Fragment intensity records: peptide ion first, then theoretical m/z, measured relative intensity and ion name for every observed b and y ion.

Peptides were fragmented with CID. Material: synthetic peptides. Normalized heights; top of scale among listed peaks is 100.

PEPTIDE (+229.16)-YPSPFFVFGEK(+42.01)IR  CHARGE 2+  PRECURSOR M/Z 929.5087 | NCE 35
393.234  45 "b1"
458.309  7 "y3"
490.286  2 "b2"
577.318  10 "b3"
587.351  1 "y4"
641.353  3 "y10^2"
644.373  10 "y5"
733.396  3 "y12^2"
785.911  3 "b11^2"
791.441  16 "y6"
821.440  5 "b5"
890.509  11 "y7"
968.508  8 "b6"
1037.578  10 "y8"
1067.576  10 "b7"
1184.646  3 "y9"
1214.645  6 "b8"
1271.666  2 "b9"
1281.699  19 "y10"
1368.731  6 "y11"
1400.709  5 "b10"
1465.784  100 "y12"
1570.814  2 "b11"
1683.898  4 "b12"

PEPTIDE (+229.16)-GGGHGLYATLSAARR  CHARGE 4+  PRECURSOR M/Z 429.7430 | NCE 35
175.119  9 "y1"
269.650  33 "b4^2"
280.667  2 "y5^2"
287.192  1 "b1"
298.161  48 "b5^2"
331.220  4 "y2"
337.209  10 "y6^2"
344.213  3 "b2"
354.703  14 "b6^2"
374.552  2 "y10^3"
387.733  8 "y7^2"
393.560  4 "y11^3"
401.235  30 "b3"
402.257  15 "y3"
423.251  24 "y8^2"
436.235  3 "b7^2"
458.253  2 "y13^3"
471.753  8 "b8^2"
473.294  6 "y4"
477.260  3 "y14^3"
504.783  47 "y9^2"
514.618  13 "b14^3"
522.277  6 "b9^2"
538.294  3 "b4"
560.326  3 "y5"
561.325  28 "y10^2"
589.836  100 "y11^2"
595.315  5 "b5"
622.335  1 "b11^2"
673.410  1 "y6"
708.399  1 "b6"
715.387  2 "y14^2"

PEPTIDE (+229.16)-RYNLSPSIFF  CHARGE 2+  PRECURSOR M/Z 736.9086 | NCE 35
313.155  22 "y2"
386.271  6 "b1"
426.239  1 "y3"
432.250  7 "b5^2"
480.777  6 "b6^2"
513.271  2 "y4"
524.293  72 "b7^2"
549.335  4 "b2"
580.835  100 "b8^2"
610.324  21 "y5"
654.369  84 "b9^2"
663.378  50 "b3"
697.356  7 "y6"
776.462  17 "b4"
863.494  40 "b5"
1047.578  30 "b7"
1160.662  50 "b8"
1307.731  3 "b9"

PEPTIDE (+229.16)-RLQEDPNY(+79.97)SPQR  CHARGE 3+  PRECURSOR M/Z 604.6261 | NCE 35
378.732  4 "b4^2"
400.230  9 "y3"
436.245  100 "b5^2"
471.197  2 "y7^2"
487.262  2 "y4"
541.793  2 "b7^2"
593.232  2 "y9^2"
663.308  1 "b8^2"
730.292  1 "y5"
819.380  3 "b11^2"
844.335  1 "y6"
871.484  3 "b5"
941.388  33 "y7"

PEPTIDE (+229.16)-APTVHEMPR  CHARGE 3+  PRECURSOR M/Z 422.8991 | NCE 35
175.119  11 "y1"
266.631  5 "y4^2"
272.172  10 "y2"
301.207  9 "b1"
335.160  100 "y5^2"
368.221  35 "b5^2"
384.695  9 "y6^2"
398.260  4 "b2"
403.212  47 "y3"
432.742  30 "b6^2"
435.219  3 "y7^2"
483.745  12 "y8^2"
498.263  8 "b7^2"
499.308  35 "b3"
532.255  93 "y4"
546.789  6 "b8^2"
598.376  87 "b4"
669.314  26 "y5"
768.382  1 "y6"

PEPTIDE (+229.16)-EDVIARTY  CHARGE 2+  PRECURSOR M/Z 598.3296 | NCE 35
182.081  2 "y1"
283.129  9 "y2"
312.179  1 "y5^2"
359.213  12 "b1"
439.230  4 "y3"
457.269  71 "b6^2"
474.240  100 "b2"
507.793  24 "b7^2"
510.267  7 "y4"
573.308  25 "b3"
623.351  8 "y5"
686.392  43 "b4"
722.420  87 "y6"
757.429  27 "b5"
837.446  22 "y7"